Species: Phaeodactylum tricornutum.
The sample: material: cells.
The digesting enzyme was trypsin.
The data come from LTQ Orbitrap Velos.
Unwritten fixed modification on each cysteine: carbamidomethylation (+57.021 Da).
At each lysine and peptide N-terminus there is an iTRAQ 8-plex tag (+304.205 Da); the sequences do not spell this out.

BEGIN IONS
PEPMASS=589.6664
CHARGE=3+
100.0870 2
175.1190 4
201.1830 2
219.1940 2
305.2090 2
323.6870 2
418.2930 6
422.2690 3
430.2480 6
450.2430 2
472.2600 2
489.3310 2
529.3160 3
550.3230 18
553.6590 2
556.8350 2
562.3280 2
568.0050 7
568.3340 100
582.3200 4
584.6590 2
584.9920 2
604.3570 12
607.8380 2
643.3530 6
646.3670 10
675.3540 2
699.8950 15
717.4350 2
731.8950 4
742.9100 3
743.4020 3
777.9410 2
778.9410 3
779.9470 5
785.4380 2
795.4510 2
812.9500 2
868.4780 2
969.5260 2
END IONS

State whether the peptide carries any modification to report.
Yes. On the peptide: oxidation on M6.

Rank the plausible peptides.
1. LADLTM[+15.9949]RPVFAGR	very high, 99%

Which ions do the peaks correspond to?
175.1190: y1, 305.2090: cleaved tag, 323.6870: y6++, 418.2930: b1, 450.2430: y4, 489.3310: b2, 550.3230: y10-CH4SO++, 568.3340: parent-CH4SO+++, 582.3200: y10++, 604.3570: b3, 643.3530: y12-CH4SO++, 646.3670: y6, 675.3540: y12++, 717.4350: b4, 785.4380: y7-NH3

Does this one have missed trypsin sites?
Zero.

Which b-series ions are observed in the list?
b1, b2, b3 and b4.

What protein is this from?
FACT complex subunit (PTTT1_LOCUS27366, A0A8J9TP17), residues 42 to 54.

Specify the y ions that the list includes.
y1, y4, y6, y10 and y12.